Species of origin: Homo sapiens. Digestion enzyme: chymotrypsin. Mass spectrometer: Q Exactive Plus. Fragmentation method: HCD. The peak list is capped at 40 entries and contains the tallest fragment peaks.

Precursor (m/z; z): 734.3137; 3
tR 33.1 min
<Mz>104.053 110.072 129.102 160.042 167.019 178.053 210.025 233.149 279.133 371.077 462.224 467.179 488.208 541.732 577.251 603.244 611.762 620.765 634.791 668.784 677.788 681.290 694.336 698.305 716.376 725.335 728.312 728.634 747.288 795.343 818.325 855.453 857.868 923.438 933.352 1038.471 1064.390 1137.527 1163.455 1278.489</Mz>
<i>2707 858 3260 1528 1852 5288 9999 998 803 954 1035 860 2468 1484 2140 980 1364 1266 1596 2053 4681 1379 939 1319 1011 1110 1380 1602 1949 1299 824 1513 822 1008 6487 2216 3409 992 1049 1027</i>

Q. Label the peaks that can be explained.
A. 233.149 y2 | 795.343 y6 | 923.438 y7 | 462.224 y7^2+ | 1038.471 y8 | 1137.527 y9 | 634.791 y10^2+ | 488.208 b4 | 747.288 b7 | 818.325 b8 | 933.352 b9 | 467.179 b9^2+ | 1064.390 b10 | 1163.455 b11 | 1278.489 b12 | 728.312 parent-H2O^3+ | 728.634 parent-NH3^3+ | 104.053 imm. M

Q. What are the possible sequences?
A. {"RSEN[Deamidated]GSDADMVDKNKC[Carbamidomethyl]C[Carbamidomethyl]TL": "strong, 95%"}